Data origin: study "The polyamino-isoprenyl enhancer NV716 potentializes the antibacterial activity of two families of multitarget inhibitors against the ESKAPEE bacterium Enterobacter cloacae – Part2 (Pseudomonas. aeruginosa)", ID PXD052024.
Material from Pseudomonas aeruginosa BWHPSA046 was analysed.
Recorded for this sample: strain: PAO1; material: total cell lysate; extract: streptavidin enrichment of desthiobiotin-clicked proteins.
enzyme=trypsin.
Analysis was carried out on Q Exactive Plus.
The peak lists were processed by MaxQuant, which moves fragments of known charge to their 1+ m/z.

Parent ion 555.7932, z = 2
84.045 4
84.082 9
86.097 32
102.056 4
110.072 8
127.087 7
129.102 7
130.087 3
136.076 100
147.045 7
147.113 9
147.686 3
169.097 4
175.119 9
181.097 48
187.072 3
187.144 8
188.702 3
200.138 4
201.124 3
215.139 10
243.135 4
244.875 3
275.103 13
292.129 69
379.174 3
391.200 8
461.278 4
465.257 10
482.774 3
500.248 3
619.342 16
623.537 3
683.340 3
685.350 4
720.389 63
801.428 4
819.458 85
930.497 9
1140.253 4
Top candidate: YQVTGTGGSIK (very strong)
Mods: none; Elemental formula: C48H79N13O17; Bond coverage: 5 of 10; Observed mass: 1109.572 Da; Stretches of unproven order: Y1-Q2, G5-T6, G7-I10
Annotated peaks:
84.045 4 immonium Q-NH3
84.082 9 immonium K-NH3
86.097 32 immonium L/I
102.056 4 unassigned
110.072 8 unassigned
127.087 7 unassigned
129.102 7 y1-H2O
130.087 3 y1-NH3
136.076 100 immonium Y
147.045 7 unassigned
147.113 9 y1
147.686 3 unassigned
169.097 4 unassigned
175.119 9 unassigned
181.097 48 unassigned
187.072 3 unassigned
187.144 8 unassigned
188.702 3 unassigned
200.138 4 unassigned
201.124 3 int(VT)
215.139 10 unassigned
243.135 4 unassigned
244.875 3 unassigned
275.103 13 b2-NH3
292.129 69 b2
379.174 3 unassigned
391.200 8 b3
461.278 4 y5
465.257 10 y10-H2O++
482.774 3 unassigned
500.248 3 unassigned
619.342 16 y7
623.537 3 unassigned
683.340 3 unassigned
685.350 4 unassigned
720.389 63 y8
801.428 4 unassigned
819.458 85 y9
930.497 9 y10-NH3
1140.253 4 unassigned